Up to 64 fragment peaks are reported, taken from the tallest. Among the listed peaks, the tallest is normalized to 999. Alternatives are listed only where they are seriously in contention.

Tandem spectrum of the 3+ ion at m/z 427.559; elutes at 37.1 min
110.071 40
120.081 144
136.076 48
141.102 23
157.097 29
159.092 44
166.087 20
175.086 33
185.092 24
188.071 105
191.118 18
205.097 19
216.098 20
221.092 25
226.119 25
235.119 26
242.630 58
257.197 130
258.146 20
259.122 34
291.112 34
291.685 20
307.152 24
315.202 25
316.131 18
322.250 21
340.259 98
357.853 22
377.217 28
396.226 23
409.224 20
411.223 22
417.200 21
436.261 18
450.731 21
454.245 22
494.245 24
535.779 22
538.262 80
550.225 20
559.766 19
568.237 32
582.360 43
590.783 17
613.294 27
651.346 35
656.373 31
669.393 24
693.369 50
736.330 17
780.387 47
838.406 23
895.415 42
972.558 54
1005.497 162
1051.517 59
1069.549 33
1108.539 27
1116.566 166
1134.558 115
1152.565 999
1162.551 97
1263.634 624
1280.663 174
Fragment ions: y1 +F at 166.087 | y3 +RS at 409.224 | y4 +E at 538.262 | y5 +L at 651.346 | y6 +E at 780.387 | y7 +D at 895.415 | y8 +R at 1051.517 | y9 +T at 1152.565 | y9-18 at 1134.558 | b4-17(2+) at 242.630 | b5-17 at 613.294 | b5-17(2+) at 307.152 | p at 1280.663 | immonium F at 120.081
Sequence: KTRDELERSF, probability 99%
PTMs: none | Calculated mass: 1279.6521 Da | Matched intensity: 42% | Bond coverage: 8 of 9 | Organism: Homo sapiens | Order not shown by the fragments: R8-S9

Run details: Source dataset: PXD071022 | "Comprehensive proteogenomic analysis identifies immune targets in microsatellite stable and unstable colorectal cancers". In terms of species, the sample is from Homo sapiens. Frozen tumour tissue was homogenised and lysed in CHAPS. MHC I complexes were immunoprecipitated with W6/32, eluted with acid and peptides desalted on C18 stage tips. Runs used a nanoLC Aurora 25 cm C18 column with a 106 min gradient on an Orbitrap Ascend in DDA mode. Conditions of this sample: material: primary tumor tissue (colon); clinical group: colorectal adenocarcinoma; extract: HLA class I peptides (W6/32 immunoprecipitation). Note that the peptides were measured with no protease digestion. The instrument in this experiment was Orbitrap Ascend.